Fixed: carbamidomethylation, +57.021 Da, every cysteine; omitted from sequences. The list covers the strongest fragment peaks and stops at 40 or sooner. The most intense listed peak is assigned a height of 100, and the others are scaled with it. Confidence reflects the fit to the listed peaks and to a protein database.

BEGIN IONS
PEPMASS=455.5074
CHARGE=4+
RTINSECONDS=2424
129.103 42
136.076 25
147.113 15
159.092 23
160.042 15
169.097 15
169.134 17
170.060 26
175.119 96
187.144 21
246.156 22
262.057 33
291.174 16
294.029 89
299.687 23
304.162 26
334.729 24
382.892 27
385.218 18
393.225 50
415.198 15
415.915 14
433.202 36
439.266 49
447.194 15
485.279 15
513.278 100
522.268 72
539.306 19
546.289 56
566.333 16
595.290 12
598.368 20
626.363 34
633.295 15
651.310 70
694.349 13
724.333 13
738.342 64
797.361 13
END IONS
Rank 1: SRSKYDKLVPVLEER
Reliability: strong, 90%
Chemical formula: C80H135N23O25
Error: +0.3 ppm
Share of listed intensity explained: 21%
Protein: Short-chain dehydrogenase (Esi_0089_0063, D7G8H3)
Protein positions: 55-69
Protein's organism: Ectocarpus siliculosus
Peak assignments: 136.08 is immonium Y, 175.12 is y1, 304.16 is y2, 415.20 is y3-18, 433.20 is y3, 539.31 is b9(2+), 546.29 is y4

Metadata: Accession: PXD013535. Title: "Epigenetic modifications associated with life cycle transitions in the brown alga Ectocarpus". The sample originates from Ectocarpus siliculosus. Sample conditions: strain: Ec32; material: histones from isolated nuclei; extract: acid-extracted histones, SDS-PAGE gel band, protease digest. Peptides were produced with trypsin as the protease. Tandem mass spectra were obtained on Q Exactive HF-X by means of HCD fragmentation.